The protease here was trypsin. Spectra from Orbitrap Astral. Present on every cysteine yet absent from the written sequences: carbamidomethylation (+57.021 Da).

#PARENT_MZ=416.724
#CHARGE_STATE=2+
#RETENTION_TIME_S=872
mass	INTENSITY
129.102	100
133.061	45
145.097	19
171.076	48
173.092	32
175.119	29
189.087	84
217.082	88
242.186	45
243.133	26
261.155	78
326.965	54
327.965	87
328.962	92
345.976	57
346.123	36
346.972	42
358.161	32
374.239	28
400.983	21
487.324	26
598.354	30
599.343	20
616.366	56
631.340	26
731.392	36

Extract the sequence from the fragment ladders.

With m/z 416.724 and charge 2+, the precursor has a neutral mass of 831.433 Da.

y series from the C-terminal end, starting value H2O + H+ (19.018):
y1 133.061: +114.043 = N
y2 261.155: +128.094 = K
y3 374.239: +113.084 = L/I
y4 487.324: +113.085 = L/I
y5 616.366: +129.042 = E
y6 731.392: +115.026 = D
MH+ minus the last y ion: 101.05 = T

b series, reading in from the N-terminus, initial value a proton (1.007):
b2 217.082: +216.075 = a gap, perhaps D + T, or E + S
b3 346.123: +129.041 = E

The matching peptide is TDELLKN; 831.434 Da is its calculated mass. The steps do not tell L from I, so the letters chosen there are not shown by the ladders.

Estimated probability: 99%
Fragment assignments: [(133.061, "y1"), (189.087, "a2"), (217.082, "b2"), (242.186, "int. LK"), (243.133, "int. EL"), (261.155, "y2"), (346.123, "b3"), (358.161, "int. DEL"), (374.239, "y3"), (487.324, "y4"), (598.354, "y5-H2O"), (599.343, "y5-NH3"), (616.366, "y5"), (731.392, "y6")]